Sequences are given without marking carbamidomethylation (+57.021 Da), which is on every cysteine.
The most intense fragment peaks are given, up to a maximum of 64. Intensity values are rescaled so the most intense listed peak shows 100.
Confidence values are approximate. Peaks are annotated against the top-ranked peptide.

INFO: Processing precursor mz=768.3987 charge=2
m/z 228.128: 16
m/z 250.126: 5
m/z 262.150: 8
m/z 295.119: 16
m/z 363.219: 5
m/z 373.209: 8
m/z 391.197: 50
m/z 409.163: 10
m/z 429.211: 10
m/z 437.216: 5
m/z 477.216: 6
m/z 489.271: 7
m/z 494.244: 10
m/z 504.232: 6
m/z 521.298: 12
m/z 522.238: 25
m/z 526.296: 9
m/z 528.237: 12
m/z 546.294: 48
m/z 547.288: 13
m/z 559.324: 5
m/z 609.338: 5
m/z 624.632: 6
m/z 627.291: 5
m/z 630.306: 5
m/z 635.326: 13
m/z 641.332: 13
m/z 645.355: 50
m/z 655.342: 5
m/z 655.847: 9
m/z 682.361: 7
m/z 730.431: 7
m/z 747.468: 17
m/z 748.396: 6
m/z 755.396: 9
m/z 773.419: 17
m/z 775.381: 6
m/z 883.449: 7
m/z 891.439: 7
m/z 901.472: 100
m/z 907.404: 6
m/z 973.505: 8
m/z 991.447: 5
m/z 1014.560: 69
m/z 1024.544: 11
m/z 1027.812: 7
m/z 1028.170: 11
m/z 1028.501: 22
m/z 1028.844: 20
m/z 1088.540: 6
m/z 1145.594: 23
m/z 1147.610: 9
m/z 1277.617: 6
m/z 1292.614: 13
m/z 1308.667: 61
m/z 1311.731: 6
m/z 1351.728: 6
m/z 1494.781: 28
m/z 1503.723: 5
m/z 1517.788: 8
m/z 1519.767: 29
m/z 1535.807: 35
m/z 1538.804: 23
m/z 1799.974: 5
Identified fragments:
901.47 y8
1014.56 y9
1308.67 y11
645.36 y6
391.20 b3
546.29 y5
522.24 b4
1145.59 y10
773.42 y7
635.33 b5
494.24 a4
755.40 y7-H2O
489.27 y4
891.44 b7
883.45 y8-H2O
504.23 b4-H2O
Rank 1: LNYMIQQVGDINK
Conf.: firm, 99%
Formula: C67H110N18O21S; Error: +1.0 ppm; Explained intensity: 50%

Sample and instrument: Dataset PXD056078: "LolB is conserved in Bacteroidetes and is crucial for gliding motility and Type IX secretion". The specimen is from Flavobacterium johnsoniae. Digest: trypsin. What were the spectra measured on? timsTOF Pro.